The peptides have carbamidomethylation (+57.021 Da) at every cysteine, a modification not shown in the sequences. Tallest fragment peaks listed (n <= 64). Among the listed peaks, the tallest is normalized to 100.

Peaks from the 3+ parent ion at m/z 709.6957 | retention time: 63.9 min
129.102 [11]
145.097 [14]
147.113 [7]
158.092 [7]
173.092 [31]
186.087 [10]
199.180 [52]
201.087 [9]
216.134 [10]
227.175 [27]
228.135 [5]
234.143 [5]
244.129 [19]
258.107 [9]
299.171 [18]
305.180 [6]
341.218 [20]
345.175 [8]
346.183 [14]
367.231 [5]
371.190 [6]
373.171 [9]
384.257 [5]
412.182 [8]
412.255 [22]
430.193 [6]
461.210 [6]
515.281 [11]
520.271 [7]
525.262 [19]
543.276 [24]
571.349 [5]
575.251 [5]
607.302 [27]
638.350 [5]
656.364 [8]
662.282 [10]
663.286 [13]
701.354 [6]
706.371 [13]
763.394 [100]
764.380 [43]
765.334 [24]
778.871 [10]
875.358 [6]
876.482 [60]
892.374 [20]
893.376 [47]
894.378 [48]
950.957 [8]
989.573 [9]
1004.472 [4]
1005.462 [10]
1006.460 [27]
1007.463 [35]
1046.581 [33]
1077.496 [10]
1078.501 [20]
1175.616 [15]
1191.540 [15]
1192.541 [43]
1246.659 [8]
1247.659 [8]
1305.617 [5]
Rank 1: IISKEPSGAWTHDITDAASK
Assignment confidence: fairly confident, 90%
Mods: none | Molecular formula: C93H147N25O32 | Theoretical neutral mass: 2126.0644 Da | Intensity explained: 13% | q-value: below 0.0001 | Observed mass: 2126.065 Da
Fragment matches:
129.102,y1-18
147.113,y1
199.180,a2
216.134,y2-18
227.175,b2
234.143,y2
305.180,y3
571.349,b5
778.871,y15(2+)
950.957,y18(2+)
Likely co-fragmented peptide: TAAEGLIGVSSQGTK (2+), giving b2 173.092, b3 244.129, b4 373.171, b5 430.193, y5 520.271, b6 543.276, y6 607.302, b7 656.364, y7 706.371, y8 763.394, y9 876.482, y11 1046.581, y13 1246.659

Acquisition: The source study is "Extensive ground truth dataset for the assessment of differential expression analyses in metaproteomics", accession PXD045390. Peptides were generated by digestion with trypsin. MS/MS on Orbitrap Exploris 480, fragmentation by HCD.